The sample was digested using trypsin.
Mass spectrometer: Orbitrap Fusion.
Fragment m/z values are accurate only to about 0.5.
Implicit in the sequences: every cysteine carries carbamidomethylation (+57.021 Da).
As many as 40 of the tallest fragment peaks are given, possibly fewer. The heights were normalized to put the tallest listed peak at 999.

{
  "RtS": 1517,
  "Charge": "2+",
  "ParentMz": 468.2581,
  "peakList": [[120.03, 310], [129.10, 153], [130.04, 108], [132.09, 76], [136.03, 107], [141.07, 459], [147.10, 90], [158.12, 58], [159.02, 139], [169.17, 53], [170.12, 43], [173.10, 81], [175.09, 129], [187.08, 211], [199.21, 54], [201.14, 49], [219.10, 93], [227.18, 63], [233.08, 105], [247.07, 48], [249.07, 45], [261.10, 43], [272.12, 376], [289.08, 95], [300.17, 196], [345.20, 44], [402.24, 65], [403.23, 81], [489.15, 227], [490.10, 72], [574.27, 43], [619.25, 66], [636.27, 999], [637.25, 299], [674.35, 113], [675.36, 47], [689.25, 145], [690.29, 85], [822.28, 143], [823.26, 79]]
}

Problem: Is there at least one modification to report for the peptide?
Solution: No, none to report.

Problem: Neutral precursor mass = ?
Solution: The expression (m/z − 1.00728) × 2 evaluates to 934.502 Da.

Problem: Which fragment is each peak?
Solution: y1 (175.09); y2 (289.08); y3 (402.24); y4 (489.15); y5 (636.27); y6 (822.28); b2 (300.17); y1-NH3 (158.12); a2 (272.12); Imm-F (120.03); Imm-W (159.02); y4 13C (490.10); y5 13C (637.25); y6 13C (823.26)

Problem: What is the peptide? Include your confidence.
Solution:
  LWFSINR - very strong

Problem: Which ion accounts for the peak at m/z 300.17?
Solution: For m/z 300.17, the assignment is b2: the first 2 residues (LW), charge 1+.

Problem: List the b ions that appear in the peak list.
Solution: b2.